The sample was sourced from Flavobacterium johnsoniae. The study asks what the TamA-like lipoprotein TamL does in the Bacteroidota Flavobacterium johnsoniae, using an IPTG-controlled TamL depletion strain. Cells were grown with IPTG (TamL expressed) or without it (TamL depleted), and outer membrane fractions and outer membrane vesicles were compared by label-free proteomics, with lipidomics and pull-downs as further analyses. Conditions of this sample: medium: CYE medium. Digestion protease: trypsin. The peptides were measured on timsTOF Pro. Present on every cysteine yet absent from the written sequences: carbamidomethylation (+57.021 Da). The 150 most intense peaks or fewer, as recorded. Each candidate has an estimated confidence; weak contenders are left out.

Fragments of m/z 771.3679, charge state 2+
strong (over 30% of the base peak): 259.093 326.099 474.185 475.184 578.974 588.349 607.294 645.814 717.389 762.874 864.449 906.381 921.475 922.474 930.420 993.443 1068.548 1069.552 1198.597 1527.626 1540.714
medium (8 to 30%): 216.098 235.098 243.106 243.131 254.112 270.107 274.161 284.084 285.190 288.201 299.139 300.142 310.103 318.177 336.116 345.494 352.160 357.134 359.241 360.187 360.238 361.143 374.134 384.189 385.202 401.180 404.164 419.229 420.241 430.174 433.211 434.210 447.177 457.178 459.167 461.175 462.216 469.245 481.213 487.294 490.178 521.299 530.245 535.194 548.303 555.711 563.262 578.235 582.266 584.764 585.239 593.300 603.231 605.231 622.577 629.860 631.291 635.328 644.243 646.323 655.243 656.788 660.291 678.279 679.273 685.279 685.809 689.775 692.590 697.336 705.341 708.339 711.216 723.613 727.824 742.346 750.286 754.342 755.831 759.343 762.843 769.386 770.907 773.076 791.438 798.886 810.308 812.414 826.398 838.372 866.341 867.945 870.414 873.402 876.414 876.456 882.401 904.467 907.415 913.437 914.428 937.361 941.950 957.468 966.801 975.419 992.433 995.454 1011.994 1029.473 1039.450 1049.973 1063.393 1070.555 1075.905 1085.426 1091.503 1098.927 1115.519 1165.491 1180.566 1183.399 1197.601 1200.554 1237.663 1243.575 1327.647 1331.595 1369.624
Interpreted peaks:
288.201: y2 +IR
359.241: y3 +A
487.294: y4 +Q
588.349: y5 +T
717.389: y6 +E
864.449: y7 +F
921.475: y8 +G
1068.548: y9 +F
1197.601: y10 +E
216.098: b2 +NT
474.185: b4 +EE
678.279: b6 +FG
904.467: y8-NH3
1180.566: y10-NH3
705.341: y12-H2O²⁺
603.231: b5-H2O
937.361: b8-NH3
1165.491: b10-H2O
762.843: precursor-NH3²⁺
475.184: b4 isotope
922.474: y8 isotope
Peptide: NTEEFGFETQAIR, 0.99
Error: +3.5 ppm; Matched intensity: 23%; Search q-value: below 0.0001; Source protein: O-succinylhomoserine sulfhydrylase (metZ, A5FJU8); Residues: 2-14; Protein's organism: Flavobacterium johnsoniae; Stretches of unproven order: N1-T2, I12-R13